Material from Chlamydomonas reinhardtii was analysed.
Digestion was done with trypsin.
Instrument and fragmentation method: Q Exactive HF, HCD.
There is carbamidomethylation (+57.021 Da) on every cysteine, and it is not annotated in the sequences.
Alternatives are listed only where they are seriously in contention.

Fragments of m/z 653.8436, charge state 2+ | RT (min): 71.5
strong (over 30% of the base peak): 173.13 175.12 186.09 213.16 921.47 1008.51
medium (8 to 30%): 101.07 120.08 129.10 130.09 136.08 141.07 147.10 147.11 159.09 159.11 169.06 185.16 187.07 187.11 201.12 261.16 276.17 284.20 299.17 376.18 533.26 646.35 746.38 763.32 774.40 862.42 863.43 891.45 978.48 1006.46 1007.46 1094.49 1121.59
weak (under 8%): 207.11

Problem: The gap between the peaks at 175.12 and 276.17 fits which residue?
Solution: The two peaks differ by 101.05; this matches threonine (T), residue mass 101.05.

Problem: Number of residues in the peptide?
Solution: A total of 11 residues.

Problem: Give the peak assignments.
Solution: 101.07 (imm Q) | 120.08 (imm F) | 169.06 (b2-NH3) | 173.13 (int(IS-CO)) | 175.12 (y1) | 186.09 (b2) | 201.12 (int(IS)) | 276.17 (y2) | 299.17 (b3) | 533.26 (b5) | 646.35 (y5) | 774.40 (b7) | 921.47 (y7) | 1008.51 (y8) | 1121.59 (y9)

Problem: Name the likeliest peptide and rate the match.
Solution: ANISFQLQETR [near certain, 99%]

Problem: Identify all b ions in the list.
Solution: b2, b3, b5 and b7.

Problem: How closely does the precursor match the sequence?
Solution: The m/z calculates to 653.8411, so the error is +3.8 ppm.

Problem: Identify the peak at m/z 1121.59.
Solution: The peak at m/z 1121.59 belongs to y9, i.e. the last 9 residues (ISFQLQETR), charge 1+.

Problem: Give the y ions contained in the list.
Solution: y1, y2, y5, y7, y8 and y9.